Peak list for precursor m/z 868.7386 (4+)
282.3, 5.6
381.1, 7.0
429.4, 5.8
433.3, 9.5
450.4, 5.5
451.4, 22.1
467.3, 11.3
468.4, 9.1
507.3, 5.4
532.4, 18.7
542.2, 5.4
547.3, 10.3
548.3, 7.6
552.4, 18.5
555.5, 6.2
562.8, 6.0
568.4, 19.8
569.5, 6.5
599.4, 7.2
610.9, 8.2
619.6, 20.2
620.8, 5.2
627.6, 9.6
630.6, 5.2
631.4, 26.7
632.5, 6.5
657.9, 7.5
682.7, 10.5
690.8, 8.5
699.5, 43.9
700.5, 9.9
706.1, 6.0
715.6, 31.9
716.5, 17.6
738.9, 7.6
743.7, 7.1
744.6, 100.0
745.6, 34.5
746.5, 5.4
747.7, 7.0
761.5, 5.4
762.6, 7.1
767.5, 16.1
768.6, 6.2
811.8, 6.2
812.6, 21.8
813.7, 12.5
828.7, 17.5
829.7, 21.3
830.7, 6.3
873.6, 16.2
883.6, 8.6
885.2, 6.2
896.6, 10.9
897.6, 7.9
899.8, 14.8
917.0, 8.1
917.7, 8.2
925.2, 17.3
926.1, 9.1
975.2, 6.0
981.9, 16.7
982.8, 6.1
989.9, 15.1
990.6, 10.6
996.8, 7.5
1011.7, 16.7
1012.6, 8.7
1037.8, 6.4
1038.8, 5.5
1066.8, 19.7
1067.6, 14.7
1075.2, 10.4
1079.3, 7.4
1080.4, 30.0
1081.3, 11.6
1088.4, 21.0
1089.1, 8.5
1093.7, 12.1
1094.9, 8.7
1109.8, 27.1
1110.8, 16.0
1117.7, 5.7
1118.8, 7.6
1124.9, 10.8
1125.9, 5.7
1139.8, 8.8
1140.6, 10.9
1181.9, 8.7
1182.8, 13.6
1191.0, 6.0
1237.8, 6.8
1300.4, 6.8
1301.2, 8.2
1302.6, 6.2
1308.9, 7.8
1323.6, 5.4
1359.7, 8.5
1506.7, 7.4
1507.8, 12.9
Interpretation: [+304.2054]-QVVLIPGLISGLEEDQYGM[+15.9949]P[+15.9949]LAIFTK[+304.2054]
Match probability: 30%
Close rivals: [+304.2054]-QVVLIP[+15.9949]GLISGLEEDQYGM[+15.9949]PLAIFTK[+304.2054] (confidence 20%); [+304.2054]-QVVLIP[+15.9949]GLISGLEEDQYGMP[+15.9949]LAIFTK[+304.2054] (confidence 5%)
Precursor neutral mass: 3470.925 Da
Fragment ions (first sequence): {"b4": 744.6, "y3": 699.5, "b4 isotope": 745.6, "b17 2+": 1080.4, "y7": 1109.8, "b3": 631.4, "y1": 451.4, "y4 or b13 2+": 812.6, "b2": 532.4, "y2": 552.4, "y13 2+": 925.2, "b7": 1011.7, "y7 isotope": 1110.8, "y14 2+ or b16-H2O 2+": 989.9, "b8": 1124.9, "y3 isotope": 700.5, "b1": 433.3, "b7 isotope": 1012.6, "y5": 883.6, "y6": 996.8, "b9": 1237.8, "b3 isotope": 632.5, "y7 2+": 555.5, "b8 isotope": 1125.9}

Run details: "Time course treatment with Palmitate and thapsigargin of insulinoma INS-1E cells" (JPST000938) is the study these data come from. Material from Rattus rattus was analysed. The protease used was trypsin. Fragmentation by CID; spectra measured on LTQ Orbitrap Velos. The fragment scans are low resolution (about ±0.5 m/z).